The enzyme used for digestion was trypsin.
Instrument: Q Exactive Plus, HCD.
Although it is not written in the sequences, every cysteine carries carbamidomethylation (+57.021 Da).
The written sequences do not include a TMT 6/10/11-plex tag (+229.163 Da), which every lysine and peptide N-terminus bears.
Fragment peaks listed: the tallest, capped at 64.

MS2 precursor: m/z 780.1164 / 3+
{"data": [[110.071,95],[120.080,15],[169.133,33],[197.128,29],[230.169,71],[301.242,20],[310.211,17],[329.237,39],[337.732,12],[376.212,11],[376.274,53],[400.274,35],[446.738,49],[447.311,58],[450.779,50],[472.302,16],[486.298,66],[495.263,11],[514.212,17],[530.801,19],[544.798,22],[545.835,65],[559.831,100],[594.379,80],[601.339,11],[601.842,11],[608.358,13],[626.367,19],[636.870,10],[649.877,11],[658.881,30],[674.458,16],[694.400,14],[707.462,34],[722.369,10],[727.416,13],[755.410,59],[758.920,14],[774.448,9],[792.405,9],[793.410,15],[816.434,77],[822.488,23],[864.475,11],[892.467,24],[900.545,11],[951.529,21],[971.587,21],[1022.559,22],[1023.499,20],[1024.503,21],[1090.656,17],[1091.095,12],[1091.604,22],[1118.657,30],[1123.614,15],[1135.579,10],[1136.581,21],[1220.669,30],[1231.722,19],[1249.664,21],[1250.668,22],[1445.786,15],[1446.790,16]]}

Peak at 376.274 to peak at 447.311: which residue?
Between the peaks lies a gap of 71.037, matching alanine (A), for which the residue mass is 71.037.

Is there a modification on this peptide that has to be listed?
No, nothing to report.

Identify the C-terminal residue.
Lysine, K.

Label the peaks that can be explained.
376.274 [y1], 447.311 [y2], 594.379 [y3], 707.462 [y4], 822.488 [y5], 951.529 [y6], 1022.559 [y7], 1123.614 [y8], 1220.669 [y9], 674.458 [b2], 337.732 [b2²⁺], 900.545 [b4], 450.779 [b4²⁺], 971.587 [b5], 486.298 [b5²⁺], 1118.657 [b6], 559.831 [b6²⁺], 608.358 [b7²⁺], 658.881 [b8²⁺], 694.400 [b9²⁺], 758.920 [b10²⁺], 816.434 [b11²⁺], 649.877 [b8-H2O²⁺], 1090.656 [a6], 514.212 [internal PTAED], 120.080 [Imm-F], 230.169 [tag ion]

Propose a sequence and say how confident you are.
SKPEAFPTAEDIFAK (firm, 99%)